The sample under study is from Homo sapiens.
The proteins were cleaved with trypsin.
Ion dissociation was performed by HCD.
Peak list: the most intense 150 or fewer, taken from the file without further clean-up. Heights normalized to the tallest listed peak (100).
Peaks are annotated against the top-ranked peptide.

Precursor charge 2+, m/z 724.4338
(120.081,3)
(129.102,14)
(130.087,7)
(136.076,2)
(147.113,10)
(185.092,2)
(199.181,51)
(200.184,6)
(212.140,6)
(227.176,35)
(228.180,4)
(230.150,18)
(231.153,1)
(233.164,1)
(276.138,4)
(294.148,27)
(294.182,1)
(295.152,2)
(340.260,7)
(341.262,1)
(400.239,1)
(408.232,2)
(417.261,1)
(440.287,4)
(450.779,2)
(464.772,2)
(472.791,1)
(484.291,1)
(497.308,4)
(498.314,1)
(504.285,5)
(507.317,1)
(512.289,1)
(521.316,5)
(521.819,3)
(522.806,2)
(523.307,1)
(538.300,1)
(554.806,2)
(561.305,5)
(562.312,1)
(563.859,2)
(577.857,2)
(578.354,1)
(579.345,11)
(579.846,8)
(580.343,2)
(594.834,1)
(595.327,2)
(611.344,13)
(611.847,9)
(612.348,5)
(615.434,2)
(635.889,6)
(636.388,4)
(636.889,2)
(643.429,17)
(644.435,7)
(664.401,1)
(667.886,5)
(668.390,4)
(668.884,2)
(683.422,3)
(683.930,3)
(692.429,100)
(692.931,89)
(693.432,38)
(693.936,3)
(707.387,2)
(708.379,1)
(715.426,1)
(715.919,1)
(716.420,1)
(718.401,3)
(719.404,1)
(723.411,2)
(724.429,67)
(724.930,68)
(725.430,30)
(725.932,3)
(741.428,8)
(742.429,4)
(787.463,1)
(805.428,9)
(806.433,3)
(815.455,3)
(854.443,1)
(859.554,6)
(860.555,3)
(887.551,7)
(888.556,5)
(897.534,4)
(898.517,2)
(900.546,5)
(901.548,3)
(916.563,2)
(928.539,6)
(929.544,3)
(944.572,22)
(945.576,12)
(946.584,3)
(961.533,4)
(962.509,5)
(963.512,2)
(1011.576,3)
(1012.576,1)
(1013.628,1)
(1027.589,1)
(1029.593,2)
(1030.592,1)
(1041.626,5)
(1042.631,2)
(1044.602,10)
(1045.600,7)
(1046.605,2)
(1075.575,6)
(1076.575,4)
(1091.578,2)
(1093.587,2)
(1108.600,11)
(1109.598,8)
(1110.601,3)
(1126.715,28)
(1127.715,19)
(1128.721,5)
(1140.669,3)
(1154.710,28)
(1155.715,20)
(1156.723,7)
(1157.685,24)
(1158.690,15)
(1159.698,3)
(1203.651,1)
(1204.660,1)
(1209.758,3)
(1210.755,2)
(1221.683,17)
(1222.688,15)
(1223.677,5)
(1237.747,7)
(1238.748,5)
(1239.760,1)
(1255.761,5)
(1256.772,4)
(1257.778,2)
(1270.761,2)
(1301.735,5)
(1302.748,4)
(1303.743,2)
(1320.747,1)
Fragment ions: 147.113 -> y1 | 294.148 -> y2 | 504.285 -> y4 | 561.305 -> y5 | 708.379 -> y6 | 805.428 -> y7 | 961.533 -> y8 | 1108.600 -> y9 | 554.806 -> y9^2+ | 1221.683 -> y10 | 611.344 -> y10^2+ | 667.886 -> y11^2+ | 227.176 -> b2 | 340.260 -> b3 | 643.429 -> b5 | 887.551 -> b7 | 944.572 -> b8 | 472.791 -> b8^2+ | 1041.626 -> b9 | 521.316 -> b9^2+ | 1154.710 -> b10 | 577.857 -> b10^2+ | 1301.735 -> b11 | 129.102 -> y1-18 | 130.087 -> y1-17 | 230.150 -> y2-64 | 276.138 -> y2-18 | 440.287 -> y4-64 | 497.308 -> y5-64 | 741.428 -> y7-64 | 897.534 -> y8-64 | 1044.602 -> y9-64 | 1091.578 -> y9-17 | 522.806 -> y9-64^2+ | 1157.685 -> y10-64 | 579.345 -> y10-64^2+ | 1270.761 -> y11-64 | 635.889 -> y11-64^2+ | 1237.747 -> b11-64 | 199.181 -> a2 | 615.434 -> a5 | 859.554 -> a7 | 1013.628 -> a9 | 1126.715 -> a10 | 692.429 -> precursor-64^2+ | 715.426 -> precursor-18^2+ | 715.919 -> precursor-17^2+ | 724.429 -> precursor^2+ | 417.261 -> int LFR | 512.289 -> int PFGPI | 120.081 -> Imm-F | 200.184 -> a2 isotope | 228.180 -> b2 isotope | 231.153 -> y2-64 isotope | 295.152 -> y2 isotope | 341.262 -> b3 isotope | 498.314 -> y5-64 isotope | 521.819 -> b9^2+ isotope | 523.307 -> y9-64^2+ isotope | 562.312 -> y5 isotope | 578.354 -> b10^2+ isotope | 579.846 -> y10-64^2+ isotope | 580.343 -> y10-64^2+ 2nd isotope | 611.847 -> y10^2+ isotope | 612.348 -> y10^2+ 2nd isotope | 636.388 -> y11-64^2+ isotope | 636.889 -> y11-64^2+ 2nd isotope | 644.435 -> b5 isotope | 668.390 -> y11^2+ isotope | 692.931 -> precursor-64^2+ isotope | 693.432 -> precursor-64^2+ 2nd isotope | 693.936 -> precursor-64^2+ 3rd isotope | 716.420 -> precursor-17^2+ isotope | 724.930 -> precursor^2+ isotope | 725.430 -> precursor^2+ 2nd isotope | 725.932 -> precursor^2+ 3rd isotope | 742.429 -> y7-64 isotope | 806.433 -> y7 isotope | 860.555 -> a7 isotope | 888.556 -> b7 isotope | 945.576 -> b8 isotope | 946.584 -> b8 2nd isotope | 1042.631 -> b9 isotope | 1045.600 -> y9-64 isotope | 1046.605 -> y9-64 2nd isotope | 1109.598 -> y9 isotope | 1110.601 -> y9 2nd isotope | 1127.715 -> a10 isotope | 1128.721 -> a10 2nd isotope | 1155.715 -> b10 isotope | 1156.723 -> b10 2nd isotope | 1158.690 -> y10-64 isotope | 1159.698 -> y10-64 2nd isotope | 1222.688 -> y10 isotope | 1238.748 -> b11-64 isotope | 1239.760 -> b11-64 2nd isotope | 1302.748 -> b11 isotope | 1303.743 -> b11 2nd isotope
Interpretation: LILFRPFGPIM(+15.99)K (high, 99%)
Monoisotopic mass: 1446.8421 Da
Mass error: +7.5 ppm
Share of listed intensity explained: 90%
Cleavages seen: 11 of 11
From protein: Chondroitin sulfate N-acetylgalactosaminyltransferase 1 (CSGALNACT1, Q8TDX6)
Location: 239-250
Precursor neutral mass: 1446.853 Da
Order not shown by the fragments: none